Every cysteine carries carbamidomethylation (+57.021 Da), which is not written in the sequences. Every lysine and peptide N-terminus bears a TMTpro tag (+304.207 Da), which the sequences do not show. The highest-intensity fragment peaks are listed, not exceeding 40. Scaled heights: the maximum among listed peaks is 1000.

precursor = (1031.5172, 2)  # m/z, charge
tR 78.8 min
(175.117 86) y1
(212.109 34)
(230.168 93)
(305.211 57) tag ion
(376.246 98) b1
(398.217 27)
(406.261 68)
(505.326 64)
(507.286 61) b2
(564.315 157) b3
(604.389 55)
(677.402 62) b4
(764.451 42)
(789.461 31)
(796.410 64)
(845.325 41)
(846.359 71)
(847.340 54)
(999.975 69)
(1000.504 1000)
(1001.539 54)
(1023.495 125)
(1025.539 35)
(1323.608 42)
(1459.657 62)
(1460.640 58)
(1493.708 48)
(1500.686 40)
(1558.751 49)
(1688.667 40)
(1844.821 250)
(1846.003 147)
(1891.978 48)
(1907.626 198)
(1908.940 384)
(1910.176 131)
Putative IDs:
- AMGIMNSFLNDIFER	fairly high
PTMs: only the fixed ones
Molecular formula: C85[13C]7H145N21[15N]2O26S2
Calculated mass: 2061.0348 Da
Mass error: -7.3 ppm
Bonds covered: 5 of 14
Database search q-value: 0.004
Neutral mass: 2061.020 Da
Residues the ladder does not order: M5-E14

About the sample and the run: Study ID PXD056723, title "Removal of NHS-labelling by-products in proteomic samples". The study covers Homo sapiens and Bos taurus. Sample details: strain: Expi293; material: cell line tryptic peptides; treatment: Tris quench. The enzyme used for digestion was trypsin. Fragment spectra were generated by HCD and measured on Orbitrap Ascend.